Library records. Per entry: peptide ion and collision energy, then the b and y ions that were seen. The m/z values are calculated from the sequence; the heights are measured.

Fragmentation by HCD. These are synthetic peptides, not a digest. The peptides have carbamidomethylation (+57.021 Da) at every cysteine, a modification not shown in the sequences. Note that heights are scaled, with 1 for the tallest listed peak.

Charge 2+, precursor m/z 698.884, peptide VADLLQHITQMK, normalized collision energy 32
147.113=0.280 = y1+
171.113=0.240 = b2+
278.153=0.330 = y2+
286.140=1.000 = b3+
379.205=0.120 = y6++
399.224=0.270 = b4+
406.212=0.110 = y3+
443.234=0.030 = y7++
496.282=0.020 = b9++
499.776=0.100 = y8++
507.260=0.600 = y4+
512.308=0.130 = b5+
556.318=0.290 = y9++
613.832=0.280 = y10++
620.344=0.310 = y5+
640.366=0.090 = b6+
649.350=0.400 = y11++
757.403=0.720 = y6+
777.425=0.230 = b7+
885.461=0.490 = y7+
890.509=0.190 = b8+
991.557=0.100 = b9+
998.545=0.470 = y8+
1111.629=0.110 = y9+
1119.616=0.140 = b10+
1226.656=0.250 = y10+
1250.656=0.070 = b11+
1297.693=0.080 = y11+

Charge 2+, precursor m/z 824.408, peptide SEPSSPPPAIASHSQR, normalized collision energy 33
175.119=0.020 = y1+
217.082=0.060 = b2+
314.135=0.020 = b3+
390.210=0.020 = y3+
483.759=0.120 = y9++
488.199=0.030 = b5+
527.268=0.020 = y4+
532.286=0.490 = y10++
580.812=1.000 = y11++
614.300=0.050 = y5+
624.328=0.090 = y12++
685.338=0.100 = y6+
716.371=0.210 = y14++
798.422=0.050 = y7+
869.459=0.020 = y8+
966.512=0.240 = y9+
1063.564=0.340 = y10+
1160.617=0.460 = y11+
1247.649=0.060 = y12+
1334.681=0.040 = y13+
1431.734=0.030 = y14+

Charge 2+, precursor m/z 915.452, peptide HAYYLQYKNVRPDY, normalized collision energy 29
209.103=1.000 = b2+
372.167=0.380 = b3+
394.161=0.080 = y3+
535.230=0.240 = b4+
550.262=0.120 = y4+
591.799=0.010 = y9++
648.314=0.200 = b5+
649.330=0.090 = y5+
718.875=0.160 = b11++
729.872=0.060 = y11++
763.373=0.190 = y6+
776.373=0.140 = b6+
811.404=0.290 = y12++
824.915=0.320 = b13++
846.923=0.230 = y13++
891.468=0.200 = y7+
939.436=0.080 = b7+
1054.532=0.280 = y8+
1067.531=0.050 = b8+
1181.574=0.010 = b9+
1182.590=0.310 = y9+
1280.642=0.040 = b10+
1295.674=0.270 = y10+
1436.743=0.020 = b11+
1458.738=0.280 = y11+
1621.801=0.350 = y12+
1692.838=0.090 = y13+

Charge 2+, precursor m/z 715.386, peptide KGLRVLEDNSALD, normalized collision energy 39
134.045=0.111 = y1+
186.124=0.040 = b2+
247.129=0.646 = y2+
299.208=0.061 = b3+
334.234=0.071 = b6++
398.756=0.192 = b7++
455.309=0.313 = b4+
456.269=0.465 = b8++
513.291=0.515 = b9++
554.377=0.111 = b5+
556.807=0.424 = b10++
592.325=0.091 = b11++
667.461=0.263 = b6+
796.504=0.374 = b7+
911.531=1.000 = b8+
1025.574=0.384 = b9+
1112.606=0.162 = b10+
1183.643=0.323 = b11+

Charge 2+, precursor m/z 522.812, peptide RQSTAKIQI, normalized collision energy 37
132.102=0.050 = y1+
260.160=0.140 = y2+
285.167=0.030 = b2+
336.693=0.030 = b6++
372.199=0.020 = b3+
393.235=0.260 = b7++
457.264=0.070 = b8++
473.247=0.110 = b4+
544.284=0.930 = b5+
672.379=1.000 = b6+
785.463=0.280 = b7+
913.521=0.020 = b8+